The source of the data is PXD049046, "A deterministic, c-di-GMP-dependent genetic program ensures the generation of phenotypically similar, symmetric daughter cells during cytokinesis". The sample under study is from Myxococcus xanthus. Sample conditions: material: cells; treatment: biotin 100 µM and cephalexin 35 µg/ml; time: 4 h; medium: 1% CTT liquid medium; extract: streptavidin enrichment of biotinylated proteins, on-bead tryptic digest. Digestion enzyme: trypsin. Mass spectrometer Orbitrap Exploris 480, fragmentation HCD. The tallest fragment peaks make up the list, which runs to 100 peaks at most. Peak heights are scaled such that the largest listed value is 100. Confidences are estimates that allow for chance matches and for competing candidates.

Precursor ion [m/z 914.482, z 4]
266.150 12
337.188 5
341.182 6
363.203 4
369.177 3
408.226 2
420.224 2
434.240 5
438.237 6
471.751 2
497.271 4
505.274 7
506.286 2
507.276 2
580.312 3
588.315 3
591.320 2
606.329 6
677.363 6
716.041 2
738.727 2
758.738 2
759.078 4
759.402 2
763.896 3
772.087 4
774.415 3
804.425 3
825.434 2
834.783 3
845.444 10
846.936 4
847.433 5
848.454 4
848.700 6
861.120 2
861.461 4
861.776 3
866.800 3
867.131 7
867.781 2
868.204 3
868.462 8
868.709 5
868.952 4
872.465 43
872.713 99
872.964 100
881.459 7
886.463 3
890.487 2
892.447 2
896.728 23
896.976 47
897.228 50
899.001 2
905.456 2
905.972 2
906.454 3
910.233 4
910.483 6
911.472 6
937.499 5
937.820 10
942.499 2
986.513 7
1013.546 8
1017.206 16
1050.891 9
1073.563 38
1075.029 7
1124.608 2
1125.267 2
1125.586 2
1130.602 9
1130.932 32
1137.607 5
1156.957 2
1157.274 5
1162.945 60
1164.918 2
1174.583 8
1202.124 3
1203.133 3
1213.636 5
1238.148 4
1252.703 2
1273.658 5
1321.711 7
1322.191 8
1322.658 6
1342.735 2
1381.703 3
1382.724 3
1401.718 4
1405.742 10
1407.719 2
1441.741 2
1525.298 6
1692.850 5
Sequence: APPPAATPAAPAPAAEKPVEKPGHQVTSPFVGTFYR
How sure: confident
Chemical formula: C169H256N44O47
Calculated mass: 3653.8995 Da
Explained intensity: 81%
Observed mass: 3653.899 Da
Order not fixed by the main ion series: P8-A9, P13-A14, P18-K21, P22-H24, P29-R36
Interpreted peaks:
y8: 986.51
y9: 1073.56
y10: 1174.58
y11: 1273.66
y12: 1401.72
y15: 1692.85
y15++: 846.94
y19+++: 716.04
y20++: 1137.61
y20+++: 758.74
y21++: 1202.12
y22+++: 825.43
y24++: 1321.71
y24+++: 881.46
y26++: 1405.74
y26+++: 937.50
y29++: 1525.30
y29+++: 1017.21
y30+++: 1050.89
y33+++: 1130.60
y34+++: 1162.95
y34++++: 872.47
y35++++: 896.73
b3: 266.15
b4: 363.20
b5: 434.24
b6: 505.27
b7: 606.33
b9: 774.42
b10: 845.44
b11: 942.50
b12: 1013.55
b16: 1381.70
b27+++: 861.46
b28+++: 890.49
b7-H2O: 588.32
precursor-NH3++++: 910.23
PPAA internal: 337.19
PAAT internal: 341.18
PAAE internal: 369.18
PAAPA internal: 408.23
PPAAT internal: 438.24
PAAEK internal: 497.27
y20+++ M+1: 759.08
y15++ M+1: 847.43
y34++++ M+1: 872.71
y34++++ M+2: 872.96
y35++++ M+1: 896.98
y35++++ M+2: 897.23
precursor-NH3++++ M+1: 910.48
y33+++ M+1: 1130.93